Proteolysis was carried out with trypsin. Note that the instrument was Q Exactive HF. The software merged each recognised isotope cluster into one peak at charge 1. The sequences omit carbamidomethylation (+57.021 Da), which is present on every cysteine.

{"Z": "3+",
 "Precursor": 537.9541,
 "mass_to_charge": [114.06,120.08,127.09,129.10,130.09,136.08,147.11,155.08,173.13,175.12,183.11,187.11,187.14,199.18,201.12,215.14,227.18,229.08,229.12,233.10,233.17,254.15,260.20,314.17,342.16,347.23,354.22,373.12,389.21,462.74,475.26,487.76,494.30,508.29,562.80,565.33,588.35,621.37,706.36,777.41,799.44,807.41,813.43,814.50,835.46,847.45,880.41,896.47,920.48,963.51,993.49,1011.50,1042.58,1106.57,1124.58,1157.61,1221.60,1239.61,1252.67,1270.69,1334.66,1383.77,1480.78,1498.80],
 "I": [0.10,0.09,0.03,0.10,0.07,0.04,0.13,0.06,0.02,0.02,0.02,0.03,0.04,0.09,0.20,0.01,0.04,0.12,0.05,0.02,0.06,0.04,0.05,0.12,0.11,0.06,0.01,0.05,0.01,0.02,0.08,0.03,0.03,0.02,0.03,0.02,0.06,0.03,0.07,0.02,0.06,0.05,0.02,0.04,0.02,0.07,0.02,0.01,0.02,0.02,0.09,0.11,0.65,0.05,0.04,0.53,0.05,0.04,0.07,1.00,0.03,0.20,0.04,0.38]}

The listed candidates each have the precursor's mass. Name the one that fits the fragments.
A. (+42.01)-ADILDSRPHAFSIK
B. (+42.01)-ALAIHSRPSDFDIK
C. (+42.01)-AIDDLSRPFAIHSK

Best fit: A
Matched b and y ion counts: 14 for A, 4 for B and 7 for C.

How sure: 99%
Fragment ions: y11 at 1270.69 | y9 at 1042.58 | y10 at 1157.61 | y13 at 1498.80 | y12 at 1383.77 | internal SI at 201.12 | y1 at 147.11 | b2 at 229.08 | a3 at 314.17 | b3 at 342.16 | y1-H2O at 129.10 | b1 at 114.06 | imm. F at 120.08 | internal IL-CO at 199.18 | y1-NH3 at 130.09 | y11-H2O at 1252.67 | y3 at 347.23 | y7 at 799.44 | y2 at 260.20 | internal DI at 229.12 | internal IL at 227.18 | y13-H2O at 1480.78 | y4 at 494.30 | internal SI-CO at 173.13 | internal SI-H2O at 183.11 | y5 at 565.33